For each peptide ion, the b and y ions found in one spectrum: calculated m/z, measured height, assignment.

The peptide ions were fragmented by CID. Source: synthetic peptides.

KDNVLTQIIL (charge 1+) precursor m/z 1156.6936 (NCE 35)
[457.241, 20] "b4"
[570.325, 100] "b5"
[671.372, 70] "b6"
[799.529, 160] "y7"
[912.515, 779] "b8"
[913.572, 60] "y8"
[1025.599, 999] "b9"

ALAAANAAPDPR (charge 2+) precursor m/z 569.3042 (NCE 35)
[175.119, 20] "y1"
[185.128, 40] "b2"
[256.166, 60] "b3"
[272.172, 260] "y2"
[327.203, 80] "b4"
[370.688, 70] "y7^2+"
[387.199, 20] "y3"
[398.240, 130] "b5"
[406.206, 70] "y8^2+"
[441.725, 30] "y9^2+"
[477.244, 230] "y10^2+"
[484.251, 999] "y4"
[512.283, 90] "b6"
[533.786, 60] "y11^2+"
[555.289, 509] "y5"
[583.320, 160] "b7"
[626.326, 170] "y6"
[654.357, 370] "b8"
[740.369, 290] "y7"
[751.410, 20] "b9"
[811.406, 220] "y8"
[866.437, 220] "b10"
[882.443, 100] "y9"
[953.480, 100] "y10"
[963.489, 10] "b11"

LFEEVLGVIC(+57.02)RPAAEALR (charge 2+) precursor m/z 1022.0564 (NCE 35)
[359.240, 250] "y3"
[390.202, 30] "b3"
[488.283, 30] "y4"
[519.245, 110] "b4"
[522.274, 20] "y9^2+"
[559.320, 60] "y5"
[578.816, 30] "y10^2+"
[618.313, 80] "b5"
[628.351, 60] "y11^2+"
[630.357, 40] "y6"
[656.861, 170] "y12^2+"
[658.855, 20] "b11^2+"
[707.382, 20] "b12^2+"
[713.403, 130] "y13^2+"
[727.410, 739] "y7"
[731.397, 50] "b6"
[762.938, 430] "y14^2+"
[778.419, 20] "b14^2+"
[788.419, 90] "b7"
[827.459, 999] "y15^2+"
[842.940, 40] "b15^2+"
[878.459, 20] "b16^2+"
[883.511, 110] "y8"
[887.487, 260] "b8"
[891.980, 150] "y16^2+"
[935.001, 30] "b17^2+"
[965.514, 140] "y17^2+"
[1000.571, 230] "b9"
[1043.542, 50] "y9"
[1156.625, 110] "y10"
[1160.602, 20] "b10"
[1255.694, 30] "y11"
[1312.715, 80] "y12"
[1316.703, 340] "b11"
[1413.756, 20] "b12"
[1425.799, 50] "y13"
[1484.793, 60] "b13"
[1524.868, 10] "y14"
[1555.830, 60] "b14"
[1684.873, 370] "b15"
[1755.910, 60] "b16"
[1868.994, 290] "b17"

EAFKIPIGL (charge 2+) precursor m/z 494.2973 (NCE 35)
[189.123, 260] "y2"
[201.087, 20] "b2"
[302.207, 60] "y3"
[348.155, 10] "b3"
[394.257, 120] "y7^2+"
[399.260, 999] "y4"
[400.239, 180] "b7^2+"
[428.750, 110] "b8^2+"
[476.250, 230] "b4"
[512.344, 549] "y5"
[589.334, 40] "b5"
[640.439, 140] "y6"
[787.508, 90] "y7"
[799.471, 40] "b7"
[856.493, 30] "b8"

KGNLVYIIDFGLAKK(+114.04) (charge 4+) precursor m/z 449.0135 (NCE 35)
[256.663, 250] "b5^2+"
[261.156, 40] "y1"
[300.167, 10] "b3"
[315.700, 10] "y5^2+"
[335.862, 230] "y8^3+"
[338.195, 100] "b6^2+"
[373.557, 300] "y9^3+"
[389.251, 140] "y2"
[394.737, 270] "b7^2+"
[413.251, 350] "b4"
[427.912, 999] "y10^3+"
[460.288, 120] "y3"
[460.934, 30] "y11^3+"
[503.290, 859] "y8^2+"
[508.792, 20] "b9^2+"
[511.633, 20] "b14^3+"
[512.319, 440] "b5"
[559.832, 310] "y9^2+"
[573.372, 30] "y4"
[610.837, 10] "b11^2+"
[630.393, 120] "y5"
[641.364, 909] "y10^2+"
[675.382, 350] "b6"
[777.462, 30] "y6"
[788.466, 120] "b7"
[892.489, 20] "y7"

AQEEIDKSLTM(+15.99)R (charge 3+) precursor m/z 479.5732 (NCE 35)
[200.103, 150] "b2"
[312.163, 20] "y5^2+"
[322.154, 10] "y2"
[329.146, 30] "b3"
[376.210, 30] "y6^2+"
[423.202, 170] "y3"
[433.724, 40] "y7^2+"
[451.217, 20] "b8^2+"
[458.188, 70] "b4"
[490.266, 60] "y8^2+"
[507.759, 20] "b9^2+"
[536.286, 30] "y4"
[554.787, 210] "y9^2+"
[571.272, 20] "b5"
[619.308, 999] "y10^2+"
[623.318, 50] "y5"
[683.338, 40] "y11^2+"
[686.299, 20] "b6"
[814.394, 10] "b7"
[901.426, 10] "b8"

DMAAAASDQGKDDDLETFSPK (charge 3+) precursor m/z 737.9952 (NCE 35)
[244.166, 40] "y2"
[247.075, 110] "b2"
[318.112, 120] "b3"
[331.198, 160] "y3"
[389.149, 150] "b4"
[411.224, 20] "y7^2+"
[460.186, 170] "b5"
[468.737, 20] "y8^2+"
[478.266, 60] "y4"
[523.732, 50] "b11^2+"
[526.251, 80] "y9^2+"
[531.223, 200] "b6"
[579.314, 180] "y5"
[581.246, 80] "b12^2+"
[583.764, 30] "y10^2+"
[618.255, 80] "b7"
[638.759, 150] "b13^2+"
[647.812, 90] "y11^2+"
[676.322, 160] "y12^2+"
[696.273, 290] "b14^2+"
[708.356, 390] "y6"
[752.815, 100] "b15^2+"
[797.865, 130] "y14^2+"
[817.336, 230] "b16^2+"
[821.440, 110] "y7"
[841.381, 400] "y15^2+"
[861.341, 100] "b9"
[867.860, 250] "b17^2+"
[876.900, 799] "y16^2+"
[912.418, 809] "y17^2+"
[918.362, 70] "b10"
[936.467, 60] "y8"
[941.394, 380] "b18^2+"
[947.937, 579] "y18^2+"
[983.455, 999] "y19^2+"
[984.910, 380] "b19^2+"
[1033.436, 50] "b20^2+"
[1046.457, 30] "b11"
[1048.976, 20] "y20^2+"
[1051.494, 10] "y9"
[1161.484, 20] "b12"
[1166.521, 30] "y10"
[1276.511, 20] "b13"
[1391.538, 30] "b14"

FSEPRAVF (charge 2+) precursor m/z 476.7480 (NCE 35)
[166.086, 539] "y1"
[235.108, 290] "b2"
[265.155, 50] "y2"
[295.176, 30] "y5^2+"
[309.156, 10] "b5^2+"
[336.192, 20] "y3"
[344.674, 50] "b6^2+"
[359.698, 70] "y6^2+"
[364.150, 210] "b3"
[394.208, 559] "b7^2+"
[403.214, 130] "y7^2+"
[461.203, 180] "b4"
[492.293, 40] "y4"
[589.346, 999] "y5"
[617.304, 30] "b5"
[688.341, 50] "b6"
[718.388, 569] "y6"
[787.410, 699] "b7"
[805.420, 180] "y7"

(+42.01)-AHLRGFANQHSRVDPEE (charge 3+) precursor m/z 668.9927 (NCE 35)
[251.114, 20] "b2"
[362.698, 10] "b6^2+"
[374.156, 260] "y3"
[398.217, 10] "b7^2+"
[455.238, 40] "b8^2+"
[484.725, 20] "y8^2+"
[489.183, 20] "y4"
[519.267, 70] "b9^2+"
[520.299, 20] "b4"
[577.320, 70] "b5"
[588.251, 30] "y5"
[605.776, 50] "y10^2+"
[631.313, 30] "b11^2+"
[641.295, 10] "y11^2+"
[709.363, 50] "b12^2+"
[724.389, 20] "b6"
[744.352, 20] "y6"
[758.898, 80] "b13^2+"
[795.426, 30] "b7"
[816.411, 999] "b14^2+"
[821.390, 30] "y14^2+"
[831.384, 110] "y7"
[864.938, 30] "b15^2+"
[877.932, 20] "y15^2+"
[909.469, 50] "b8"
[929.459, 310] "b16^2+"
[968.443, 60] "y8"
[1037.528, 60] "b9"

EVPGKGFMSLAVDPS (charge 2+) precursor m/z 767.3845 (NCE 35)
[318.130, 70] "y3"
[488.235, 30] "y5"
[601.319, 20] "y6"
[608.823, 20] "b12^2+"
[653.329, 999] "y13^2+"
[666.337, 20] "b13^2+"
[688.351, 30] "y7"
[714.863, 60] "b14^2+"
[715.377, 50] "b7"
[819.392, 20] "y8"
[846.418, 30] "b8"
[1046.534, 30] "b10"
[1117.571, 30] "b11"
[1216.639, 120] "b12"
[1305.651, 40] "y13"
[1331.666, 160] "b13"

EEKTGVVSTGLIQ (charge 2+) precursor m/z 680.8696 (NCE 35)
[259.092, 20] "b2"
[260.160, 260] "y2"
[373.245, 20] "y3"
[387.187, 40] "b3"
[430.266, 100] "y4"
[488.235, 50] "b4"
[494.751, 10] "b10^2+"
[531.314, 190] "y5"
[545.257, 20] "b5"
[551.827, 150] "y11^2+"
[607.835, 460] "b12^2+"
[616.348, 50] "y12^2+"
[618.346, 999] "y6"
[644.325, 290] "b6"
[717.414, 440] "y7"
[743.393, 320] "b7"
[816.483, 40] "y8"
[830.425, 100] "b8"
[873.504, 70] "y9"
[931.473, 90] "b9"
[974.552, 170] "y10"
[988.495, 60] "b10"
[1101.579, 290] "b11"
[1102.647, 250] "y11"
[1214.663, 579] "b12"

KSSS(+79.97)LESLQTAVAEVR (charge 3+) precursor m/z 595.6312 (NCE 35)
[175.119, 20] "y1"
[235.586, 50] "b4^2+"
[274.187, 180] "y2"
[287.171, 20] "y5^2+"
[303.166, 10] "b3"
[322.690, 20] "y6^2+"
[356.649, 10] "b6^2+"
[373.214, 90] "y7^2+"
[400.165, 10] "b7^2+"
[403.230, 250] "y3"
[437.243, 90] "y8^2+"
[456.707, 30] "b8^2+"
[470.165, 20] "b4"
[474.267, 659] "y4"
[493.785, 20] "y9^2+"
[520.737, 100] "b9^2+"
[537.301, 60] "y10^2+"
[571.260, 150] "b10^2+"
[573.336, 999] "y5"
[583.249, 20] "b5"
[606.779, 190] "b11^2+"
[644.373, 240] "y6"
[656.313, 350] "b12^2+"
[691.832, 120] "b13^2+"
[712.291, 100] "b6"
[745.420, 250] "y7"
[756.353, 100] "b14^2+"
[785.380, 10] "y14^2+"
[799.323, 60] "b7"
[805.887, 40] "b15^2+"
[828.896, 10] "y15^2+"
[873.479, 30] "y8"
[912.407, 110] "b8"
[986.563, 20] "y9"
[1040.466, 70] "b9"
[1212.551, 20] "b11"

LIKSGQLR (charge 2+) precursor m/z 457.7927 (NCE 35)
[175.119, 40] "y1"
[227.175, 70] "b2"
[288.203, 10] "y2"
[344.709, 999] "y6^2+"
[355.270, 30] "b3"
[401.251, 170] "y7^2+"
[416.262, 30] "y3"
[442.302, 70] "b4"
[473.283, 160] "y4"
[499.324, 60] "b5"
[560.315, 719] "y5"
[688.410, 549] "y6"
[740.466, 30] "b7"
[801.494, 30] "y7"